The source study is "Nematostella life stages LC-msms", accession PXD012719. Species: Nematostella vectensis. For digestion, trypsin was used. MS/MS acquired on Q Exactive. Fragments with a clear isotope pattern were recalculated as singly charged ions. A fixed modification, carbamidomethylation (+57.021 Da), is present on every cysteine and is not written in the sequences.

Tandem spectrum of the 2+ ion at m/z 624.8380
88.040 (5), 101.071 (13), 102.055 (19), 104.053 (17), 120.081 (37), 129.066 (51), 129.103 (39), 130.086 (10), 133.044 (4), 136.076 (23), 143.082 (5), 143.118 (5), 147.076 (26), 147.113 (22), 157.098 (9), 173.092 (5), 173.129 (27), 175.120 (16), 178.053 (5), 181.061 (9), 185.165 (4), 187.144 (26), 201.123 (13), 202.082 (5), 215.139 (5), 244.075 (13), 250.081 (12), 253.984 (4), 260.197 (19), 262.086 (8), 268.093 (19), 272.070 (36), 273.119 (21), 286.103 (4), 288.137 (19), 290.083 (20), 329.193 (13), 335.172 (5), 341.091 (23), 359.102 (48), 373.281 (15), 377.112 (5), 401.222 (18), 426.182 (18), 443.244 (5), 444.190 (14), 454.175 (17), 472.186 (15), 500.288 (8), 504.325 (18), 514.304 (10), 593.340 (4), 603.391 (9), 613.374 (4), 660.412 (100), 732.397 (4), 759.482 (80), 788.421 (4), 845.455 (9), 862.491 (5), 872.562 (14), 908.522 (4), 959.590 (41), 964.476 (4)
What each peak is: {"y6": 660.41, "y7": 759.48, "b3-H2O": 359.10, "y9": 959.59, "y1-H2O": 129.10, "b2-H2O": 272.07, "internal SI-CO": 173.13, "y1": 147.11, "b2": 290.08, "y2": 260.20, "a1": 102.06, "internal GVM": 288.14, "y4": 504.33, "internal GVML": 401.22, "Imm-M": 104.05, "y3": 373.28, "b4-H2O": 472.19, "y8": 872.56, "internal SI": 201.12, "y1-NH3": 130.09, "internal VG": 157.10, "y5": 603.39, "a2": 262.09, "b3": 377.11, "Imm-C(cam)": 133.04}
Proposed sequence: ECSIVGVMLLK (0.99)
Modified residues: only the fixed ones
Theoretical neutral mass: 1247.6618 Da
Cleavages seen: 9 of 10
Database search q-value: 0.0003
Source protein: Enoyl reductase (ER) domain-containing protein (NEMVEDRAFT_v1g130055, A7SSL9)
Observed mass: 1247.661 Da
Order taken from the database: E1-C2